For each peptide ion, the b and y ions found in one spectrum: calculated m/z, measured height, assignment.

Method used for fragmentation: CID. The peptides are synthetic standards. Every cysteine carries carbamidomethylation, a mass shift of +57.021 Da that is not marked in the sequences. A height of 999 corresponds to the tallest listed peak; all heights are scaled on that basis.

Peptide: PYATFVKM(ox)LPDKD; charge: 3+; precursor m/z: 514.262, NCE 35
261.123	100	b2
262.140	60	y2
332.160	60	b3
367.673	10	y6 2+
377.167	10	y3
431.721	40	y7 2+
433.208	30	b4
474.219	180	y4
477.741	30	b8 2+
481.255	30	y8 2+
534.283	50	b9 2+
554.789	60	y9 2+
580.277	70	b5
582.810	10	b10 2+
587.304	80	y5
605.313	120	y10 2+
640.831	999	y11 2+
679.345	110	b6
704.371	60	b12 2+
722.363	509	y12 2+
734.339	100	y6
807.440	80	b7
862.434	40	y7
961.502	10	y8
1067.559	20	b9

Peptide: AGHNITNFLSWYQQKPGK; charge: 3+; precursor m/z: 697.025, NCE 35
266.125	78	b3
301.187	294	y3
380.168	78	b4
424.735	39	y7 2+
428.209	59	b8 2+
429.282	98	y4
484.751	39	b9 2+
493.252	118	b5
517.775	118	y8 2+
528.267	59	b10 2+
557.341	118	y5
561.291	196	y9 2+
594.299	39	b6
617.833	78	y10 2+
621.307	59	b11 2+
685.399	490	y6
691.367	20	y11 2+
708.342	39	b7
748.388	98	y12 2+
766.868	39	b13 2+
798.912	490	y13 2+
830.897	59	b14 2+
848.462	333	y7
855.411	529	b8
894.944	78	b15 2+
912.476	999	y15 2+
968.495	157	b9
981.005	59	y16 2+
1034.542	157	y8
1055.527	118	b10
1121.574	216	y9
1241.606	59	b11
1404.670	39	b12

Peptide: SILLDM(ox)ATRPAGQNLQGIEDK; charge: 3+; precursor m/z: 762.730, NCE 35
262.140	27	y2
281.148	13	y5 2+
314.207	213	b3
391.182	107	y3
401.719	13	y7 2+
427.292	93	b4
458.740	53	y8 2+
504.266	107	y4
509.273	186	b9 2+
522.770	27	y9 2+
542.318	80	b5
551.280	40	y10 2+
561.288	173	y5
586.799	80	y11 2+
593.318	147	b11 2+
621.829	107	b12 2+
635.325	746	y12 2+
685.858	186	b13 2+
689.346	213	y6
713.376	679	y13 2+
742.880	320	b14 2+
799.422	466	b15 2+
802.430	67	y7
861.439	107	b8
863.451	200	b16 2+
872.936	293	y16 2+
891.962	53	b17 2+
916.473	147	y8
930.449	999	y17 2+
948.504	93	b18 2+
986.991	799	y18 2+
1013.025	80	b19 2+
1017.540	400	b9
1043.533	719	y19 2+
1044.532	453	y9
1070.539	732	b20 2+
1101.553	93	y10
1114.593	27	b10
1172.591	53	y11
1185.630	40	b11
1242.651	13	b12
1269.643	293	y12

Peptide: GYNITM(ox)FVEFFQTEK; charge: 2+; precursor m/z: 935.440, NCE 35
276.155	30	y2
335.135	150	b3
377.203	300	y3
448.219	180	b4
464.724	10	y7 2+
505.262	470	y4
514.258	20	y8 2+
549.267	120	b5
587.793	10	y9 2+
652.330	869	y5
661.310	60	y10 2+
696.302	320	b6
711.834	140	y11 2+
768.376	50	y12 2+
799.398	999	y6
825.398	500	y13 2+
843.371	350	b7
906.929	50	y14 2+
928.441	689	y7
942.439	50	b8
1027.510	649	y8
1071.482	440	b9
1174.578	859	y9
1218.550	420	b10
1321.613	549	y10
1365.618	400	b11
1422.661	989	y11
1493.677	220	b12
1535.745	110	y12
1594.725	70	b13
1723.767	90	b14

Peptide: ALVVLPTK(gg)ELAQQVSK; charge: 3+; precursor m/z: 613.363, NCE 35
185.128	30	b2
284.197	50	b3
383.265	50	b4
461.272	10	y4
468.797	20	b8 2+
496.349	70	b5
533.319	20	b9 2+
589.330	30	y5
589.861	40	b10 2+
660.367	60	y6
671.870	330	y11 2+
728.412	180	y12 2+
753.438	10	b13 2+
777.946	380	y13 2+
802.972	30	b14 2+
827.480	999	y14 2+
846.488	20	b15 2+

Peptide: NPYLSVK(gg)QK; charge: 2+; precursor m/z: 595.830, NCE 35
212.103	60	b2
275.171	30	y2
375.166	300	b3
408.751	10	y6 2+
488.250	310	b4
490.282	420	y7 2+
517.309	270	y3
522.777	10	b8 2+
538.809	769	y8 2+
575.282	80	b5
616.378	180	y4
674.351	30	b6
703.410	999	y5
816.494	440	y6
916.489	60	b7
979.557	140	y7
1044.547	60	b8

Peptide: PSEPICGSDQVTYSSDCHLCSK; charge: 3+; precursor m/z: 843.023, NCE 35
314.135	40	b3
394.175	50	y3
402.678	50	y6 2+
411.187	30	b4
460.192	10	y7 2+
503.708	30	y8 2+
507.260	80	y4
524.271	50	b5
547.224	50	y9 2+
628.755	40	y10 2+
644.318	40	y5
679.279	60	y11 2+
684.302	70	b6
728.813	60	y12 2+
741.324	30	b7
792.843	60	y13 2+
804.349	90	y6
828.356	80	b8
893.872	30	y15 2+
919.376	60	y7
922.383	140	y16 2+
943.383	30	b9
1002.398	180	y17 2+
1006.408	50	y8
1010.904	40	b18 2+
1058.940	50	y18 2+
1067.446	50	b19 2+
1071.441	40	b10
1093.440	120	y9
1107.467	999	y19 2+
1147.462	30	b20 2+
1170.510	30	b11
1171.988	60	y20 2+
1190.978	20	b21 2+
1215.504	100	y21 2+
1256.503	60	y10
1271.557	20	b12
1357.551	80	y11
1584.678	20	y13
1723.712	20	b16